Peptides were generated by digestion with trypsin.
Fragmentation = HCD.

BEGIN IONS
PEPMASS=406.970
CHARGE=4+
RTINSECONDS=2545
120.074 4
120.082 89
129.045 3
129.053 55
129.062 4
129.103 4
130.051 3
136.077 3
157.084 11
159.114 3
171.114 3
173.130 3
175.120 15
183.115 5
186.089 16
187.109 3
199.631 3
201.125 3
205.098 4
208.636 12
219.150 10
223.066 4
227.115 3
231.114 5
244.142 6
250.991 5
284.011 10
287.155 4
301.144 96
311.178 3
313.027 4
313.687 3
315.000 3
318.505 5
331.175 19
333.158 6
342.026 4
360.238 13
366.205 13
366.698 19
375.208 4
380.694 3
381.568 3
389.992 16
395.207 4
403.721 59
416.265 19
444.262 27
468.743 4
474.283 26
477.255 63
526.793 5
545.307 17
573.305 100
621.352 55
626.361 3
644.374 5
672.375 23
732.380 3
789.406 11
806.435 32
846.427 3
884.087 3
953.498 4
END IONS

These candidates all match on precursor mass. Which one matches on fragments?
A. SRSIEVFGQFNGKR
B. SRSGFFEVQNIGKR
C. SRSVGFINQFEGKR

A, which is SRSIEVFGQFNGKR.

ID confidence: 0.90
Ions assigned:
| m/z | ion |
|---|---|
| 120.082 | immonium F |
| 157.084 | b3-H2O++ |
| 173.130 | internal SI-CO |
| 175.120 | y1 |
| 183.115 | internal SI-H2O |
| 186.089 | internal GQ |
| 201.125 | internal SI |
| 205.098 | internal FG |
| 227.115 | b2-NH3 |
| 244.142 | b2 |
| 287.155 | b5++ |
| 311.178 | y5++ |
| 318.505 | y8+++ |
| 331.175 | b3 |
| 333.158 | internal FGQ |
| 360.238 | y3 |
| 366.698 | y6-NH3++ |
| 375.208 | y6++ |
| 395.207 | y7-NH3++ |
| 403.721 | y7++ |
| 416.265 | a4 |
| 444.262 | b4 |
| 468.743 | y8-NH3++ |
| 474.283 | y4 |
| 477.255 | y8++ |
| 526.793 | y9++ |
| 545.307 | a5 |
| 573.305 | b5 |
| 621.352 | y5 |
| 644.374 | a6 |
| 672.375 | b6 |
| 732.380 | y6-NH3 |
| 789.406 | y7-NH3 |
| 806.435 | y7 |
| 953.498 | y8 |